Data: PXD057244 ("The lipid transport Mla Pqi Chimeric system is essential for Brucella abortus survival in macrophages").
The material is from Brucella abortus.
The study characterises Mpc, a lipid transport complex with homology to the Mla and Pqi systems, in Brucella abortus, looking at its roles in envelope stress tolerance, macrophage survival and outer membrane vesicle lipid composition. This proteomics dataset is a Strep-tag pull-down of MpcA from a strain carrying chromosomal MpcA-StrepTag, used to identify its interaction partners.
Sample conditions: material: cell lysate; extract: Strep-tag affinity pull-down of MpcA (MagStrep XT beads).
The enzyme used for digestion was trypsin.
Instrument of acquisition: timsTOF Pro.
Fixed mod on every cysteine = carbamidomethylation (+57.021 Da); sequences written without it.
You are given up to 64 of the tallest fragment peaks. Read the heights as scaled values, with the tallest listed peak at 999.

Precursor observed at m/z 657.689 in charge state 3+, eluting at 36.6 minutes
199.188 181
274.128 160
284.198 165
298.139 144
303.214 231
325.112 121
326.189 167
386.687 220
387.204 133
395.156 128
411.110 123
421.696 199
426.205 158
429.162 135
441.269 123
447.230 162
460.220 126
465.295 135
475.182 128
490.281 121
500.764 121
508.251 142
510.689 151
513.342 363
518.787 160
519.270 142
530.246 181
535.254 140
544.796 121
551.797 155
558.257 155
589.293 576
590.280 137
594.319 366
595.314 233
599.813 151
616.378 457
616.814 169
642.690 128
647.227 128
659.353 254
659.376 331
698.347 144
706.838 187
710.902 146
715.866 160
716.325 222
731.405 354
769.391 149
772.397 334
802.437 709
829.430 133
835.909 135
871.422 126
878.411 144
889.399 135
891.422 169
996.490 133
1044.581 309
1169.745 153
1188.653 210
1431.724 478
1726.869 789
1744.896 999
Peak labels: y2 = 303.214 | y12 2+ = 594.319 | y5 = 616.378 | y14 2+ = 715.866 | y6 = 731.405 | y7 = 802.437 | y16 2+ = 829.430 | y17-H2O = 1726.869 | y17 = 1744.896
Interpretation: LISNINESGGAIADAIEKR 99%
Mods: none
Molecular formula: C83H143N25O30
Monoisotopic mass: 1970.0433 Da
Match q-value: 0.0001
Taxon: Brucella abortus
Neutral mass: 1970.045 Da
Order taken from the database: N4-I5, N6-E7, S8-I12, A15-E17, K18-R19